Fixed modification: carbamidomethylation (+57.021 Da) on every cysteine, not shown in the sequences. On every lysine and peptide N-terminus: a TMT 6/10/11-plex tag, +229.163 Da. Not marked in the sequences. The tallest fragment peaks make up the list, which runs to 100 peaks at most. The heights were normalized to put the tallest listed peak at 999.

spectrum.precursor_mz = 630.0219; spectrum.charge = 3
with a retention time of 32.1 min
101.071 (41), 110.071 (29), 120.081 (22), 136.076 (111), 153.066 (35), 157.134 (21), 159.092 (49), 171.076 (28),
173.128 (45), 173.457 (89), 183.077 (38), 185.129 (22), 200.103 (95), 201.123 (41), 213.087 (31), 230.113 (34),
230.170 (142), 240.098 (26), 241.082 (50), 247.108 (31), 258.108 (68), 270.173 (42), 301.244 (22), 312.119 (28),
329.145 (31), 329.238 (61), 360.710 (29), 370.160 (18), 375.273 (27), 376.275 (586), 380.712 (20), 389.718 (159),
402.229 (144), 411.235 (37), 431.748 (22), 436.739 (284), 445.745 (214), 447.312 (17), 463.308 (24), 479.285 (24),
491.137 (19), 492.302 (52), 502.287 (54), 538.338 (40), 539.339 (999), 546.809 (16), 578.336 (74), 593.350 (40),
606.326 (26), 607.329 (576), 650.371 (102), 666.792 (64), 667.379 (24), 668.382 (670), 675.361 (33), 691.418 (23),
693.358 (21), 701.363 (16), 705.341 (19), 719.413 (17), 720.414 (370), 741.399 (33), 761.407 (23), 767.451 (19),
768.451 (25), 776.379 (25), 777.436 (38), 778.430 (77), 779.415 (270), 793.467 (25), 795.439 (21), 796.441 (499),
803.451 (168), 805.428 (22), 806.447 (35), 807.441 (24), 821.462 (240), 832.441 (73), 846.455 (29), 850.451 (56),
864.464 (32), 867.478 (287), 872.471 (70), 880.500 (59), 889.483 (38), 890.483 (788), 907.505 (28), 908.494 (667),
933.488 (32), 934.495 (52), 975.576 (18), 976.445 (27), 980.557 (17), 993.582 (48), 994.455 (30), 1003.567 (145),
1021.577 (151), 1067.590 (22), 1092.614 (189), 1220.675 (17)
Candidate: VYDLTSLAQEYK (near certain, 99%)
Formula: C81[13C]8H140N16[15N]2O26
Calculated monoisotopic mass: 1887.0395 Da
Share of listed intensity explained: 77%
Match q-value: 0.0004
Species: Homo sapiens
Neutral mass: 1887.044 Da
Interpreted peaks:
y1: 376.275
y2: 539.339
y2^2: 270.173
y3: 668.382
y4: 796.441
y5: 867.478
y6: 980.557
y7: 1067.590
b1: 329.238
b2: 492.302
b3: 607.329
b4: 720.414
b5: 821.462
b6: 908.494
b7: 1021.577
b8: 1092.614
b9: 1220.675
y3-18: 650.371
y4-18: 778.430
y4-17: 779.415
y4-18^2: 389.718
y5-17: 850.451
b5-18: 803.451
b6-18: 890.483
b7-18: 1003.567
a1: 301.244
a5: 793.467
a6: 880.500
a7: 993.582
LA-28 internal: 157.134
SL-28 internal: 173.128
LA internal: 185.129
AQ internal: 200.103
SL internal: 201.123
QE-28 internal: 230.113
QE-18 internal: 240.098
QE internal: 258.108
AQE internal: 329.145
immonium Q: 101.071
immonium Y: 136.076
cleaved tag: 230.170
Looks chimeric with: YISPDQLADLYK [z=3] - b3 593.350, y4 767.451, b5 805.428, b6 933.488

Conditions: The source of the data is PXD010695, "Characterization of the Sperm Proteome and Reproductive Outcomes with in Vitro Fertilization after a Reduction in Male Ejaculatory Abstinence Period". The sample originates from Homo sapiens. Sample conditions: material: sperm from semen; clinical group: normal. Proteins were digested with trypsin. Acquisition details: instrument Orbitrap Fusion, fragmentation HCD.